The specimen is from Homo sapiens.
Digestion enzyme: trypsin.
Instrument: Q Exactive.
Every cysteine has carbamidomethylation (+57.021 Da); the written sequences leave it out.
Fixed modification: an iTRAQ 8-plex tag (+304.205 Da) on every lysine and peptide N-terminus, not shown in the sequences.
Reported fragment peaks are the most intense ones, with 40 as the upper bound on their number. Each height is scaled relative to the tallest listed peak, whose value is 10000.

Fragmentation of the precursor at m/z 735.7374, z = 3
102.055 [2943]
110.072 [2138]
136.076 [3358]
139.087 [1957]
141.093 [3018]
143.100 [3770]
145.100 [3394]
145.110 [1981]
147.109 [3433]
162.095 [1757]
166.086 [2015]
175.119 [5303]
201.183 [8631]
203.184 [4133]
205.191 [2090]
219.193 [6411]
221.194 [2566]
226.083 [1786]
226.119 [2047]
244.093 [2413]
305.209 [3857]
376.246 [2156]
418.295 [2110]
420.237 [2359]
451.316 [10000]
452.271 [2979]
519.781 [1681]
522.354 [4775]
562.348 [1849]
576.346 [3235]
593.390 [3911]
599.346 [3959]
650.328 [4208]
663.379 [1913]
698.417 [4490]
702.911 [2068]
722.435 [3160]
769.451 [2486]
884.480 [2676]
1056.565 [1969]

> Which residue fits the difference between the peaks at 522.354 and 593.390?
The observed gap, 71.036, agrees with the residue mass of alanine (A), 71.037.

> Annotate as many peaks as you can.
451.316 → y(1)
522.354 → y(2)
593.390 → y(3)
722.435 → y(4)
599.346 → b(2)
698.417 → b(3)
769.451 → b(4)
884.480 → b(5)
1056.565 → b(7)
102.055 → imm. E
305.209 → whole tag

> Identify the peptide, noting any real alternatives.
1) FFVADTANEALEAAK [near certain, 99%]